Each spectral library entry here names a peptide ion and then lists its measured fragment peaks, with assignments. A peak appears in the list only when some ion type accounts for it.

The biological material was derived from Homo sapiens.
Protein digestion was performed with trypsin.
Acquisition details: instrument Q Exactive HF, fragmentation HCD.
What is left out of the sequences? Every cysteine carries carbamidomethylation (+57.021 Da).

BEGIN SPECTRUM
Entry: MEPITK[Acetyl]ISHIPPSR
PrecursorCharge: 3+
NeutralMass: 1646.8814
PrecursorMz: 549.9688
| mass/charge | Relative intensity | ion |
| ----- | ----- | ----- |
| 211.1435 | 13.8 | internal PI |
| 233.0956 | 38.9 | a2 |
| 272.1605 | 13.1 | internal TK[Acetyl] |
| 359.2053 | 15.3 | y3 |
| 456.2550 | 100.0 | y4 |
| 463.2707 | 9.9 | y12+++ |
| 463.6095 | 10.0 | y12+++ isotope |
| 569.3385 | 10.9 | y5 |
| 589.3377 | 26.7 | y10++ |
| 645.8831 | 16.5 | y11++ |
| 694.4042 | 23.6 | y12++ |
| 793.4327 | 15.3 | y7 |
| 906.5191 | 11.0 | y8 |
END SPECTRUM
Conf.: 99%